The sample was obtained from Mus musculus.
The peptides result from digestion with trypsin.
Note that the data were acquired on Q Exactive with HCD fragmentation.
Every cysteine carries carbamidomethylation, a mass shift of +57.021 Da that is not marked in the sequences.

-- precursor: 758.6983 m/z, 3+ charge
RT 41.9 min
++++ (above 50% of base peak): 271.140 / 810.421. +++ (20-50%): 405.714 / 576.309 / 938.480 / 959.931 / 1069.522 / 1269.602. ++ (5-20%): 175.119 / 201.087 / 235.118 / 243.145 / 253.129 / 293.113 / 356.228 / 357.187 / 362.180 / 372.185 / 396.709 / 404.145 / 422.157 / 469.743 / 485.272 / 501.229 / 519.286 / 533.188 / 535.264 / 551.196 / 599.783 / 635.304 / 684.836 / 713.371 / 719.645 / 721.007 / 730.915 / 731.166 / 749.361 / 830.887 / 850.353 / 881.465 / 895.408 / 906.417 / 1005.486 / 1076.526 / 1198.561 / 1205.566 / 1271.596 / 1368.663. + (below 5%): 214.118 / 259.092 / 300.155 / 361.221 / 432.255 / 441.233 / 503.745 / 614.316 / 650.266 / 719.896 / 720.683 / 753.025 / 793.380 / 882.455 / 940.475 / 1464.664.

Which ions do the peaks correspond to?
175.12,y1
361.22,y3
432.26,y4
519.29,y5
576.31,y6
713.37,y7
357.19,y7++
810.42,y8
405.71,y8++
881.47,y9
441.23,y9++
938.48,y10
469.74,y10++
1069.52,y11
535.26,y11++
1198.56,y12
599.78,y12++
1269.60,y13
635.30,y13++
1368.66,y14
684.84,y14++
749.36,y15++
830.89,y16++
895.41,y17++
959.93,y18++
721.01,y19+++
356.23,b2
485.27,b3
614.32,b4
906.42,b6
1005.49,b7
1076.53,b8
1205.57,b9
1464.66,b12
396.71,y8-H2O++
753.03,precursor-NH3+++
201.09,int AE
235.12,int PH
259.09,int EE
293.11,int EY
300.16,int EVA
372.19,int K[+114.0429]E
404.15,int EEY-H2O
422.16,int EEY
501.23,int K[+114.0429]EE
551.20,int EEYE

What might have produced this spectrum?
IK[+114.0429]EEYEVAEMGAPHGSASVR (secure)